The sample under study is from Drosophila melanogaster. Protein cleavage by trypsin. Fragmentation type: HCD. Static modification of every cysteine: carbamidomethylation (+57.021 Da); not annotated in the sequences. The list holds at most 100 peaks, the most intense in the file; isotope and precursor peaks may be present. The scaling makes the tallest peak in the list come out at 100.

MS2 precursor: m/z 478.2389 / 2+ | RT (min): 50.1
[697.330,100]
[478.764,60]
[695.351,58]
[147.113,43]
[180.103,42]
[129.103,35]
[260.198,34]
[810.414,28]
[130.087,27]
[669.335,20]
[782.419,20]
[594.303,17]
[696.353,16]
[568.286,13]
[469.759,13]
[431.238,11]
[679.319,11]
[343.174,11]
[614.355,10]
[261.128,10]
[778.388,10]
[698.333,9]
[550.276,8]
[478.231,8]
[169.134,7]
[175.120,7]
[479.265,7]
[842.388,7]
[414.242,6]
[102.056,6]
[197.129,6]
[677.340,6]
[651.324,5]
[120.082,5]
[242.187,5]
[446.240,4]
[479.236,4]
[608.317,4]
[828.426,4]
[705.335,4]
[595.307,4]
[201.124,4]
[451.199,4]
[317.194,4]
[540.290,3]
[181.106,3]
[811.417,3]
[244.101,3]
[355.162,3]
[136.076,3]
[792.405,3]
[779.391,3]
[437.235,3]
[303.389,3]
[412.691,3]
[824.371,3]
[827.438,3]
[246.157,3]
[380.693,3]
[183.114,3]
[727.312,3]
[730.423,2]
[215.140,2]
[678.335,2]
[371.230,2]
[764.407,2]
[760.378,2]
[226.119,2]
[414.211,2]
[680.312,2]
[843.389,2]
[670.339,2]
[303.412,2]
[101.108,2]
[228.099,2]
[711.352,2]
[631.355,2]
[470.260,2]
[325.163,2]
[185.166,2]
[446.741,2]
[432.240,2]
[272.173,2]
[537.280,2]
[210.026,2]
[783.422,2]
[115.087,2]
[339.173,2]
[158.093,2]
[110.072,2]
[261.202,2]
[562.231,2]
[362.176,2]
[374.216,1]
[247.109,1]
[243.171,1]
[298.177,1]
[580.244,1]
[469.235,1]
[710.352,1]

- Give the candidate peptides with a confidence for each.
  1. LM(ox)TYNAAR | secure, 99%

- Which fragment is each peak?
  136.076: imm Y | 158.093: y1-NH3 | 175.120: y1 | 197.129: b2-CH4SO | 246.157: y2 | 261.128: b2 | 298.177: b3-CH4SO | 317.194: y3 | 339.173: y6-H2O++ | 362.176: b3 | 412.691: y7-H2O++ | 414.211: y4-NH3 | 431.238: y4 | 432.240: y4 isotope | 446.240: prec-CH4SO++ | 446.741: prec-CH4SO++ isotope | 469.235: prec-H2O++ | 594.303: y5 | 595.307: y5 isotope | 677.340: y6-H2O | 695.351: y6 | 696.353: y6 isotope | 778.388: y7-CH4SO | 779.391: y7-CH4SO isotope | 824.371: y7-H2O | 842.388: y7 | 843.389: y7 isotope

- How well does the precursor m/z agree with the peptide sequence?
  The mass error is +4.1 ppm, as the calculated m/z is 478.2369.

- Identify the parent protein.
  Short/branched chain specific acyl-CoA dehydrogenase, mitochondrial (CG3902, Q95U46), residues 328 to 335 (shared; other genes: 1).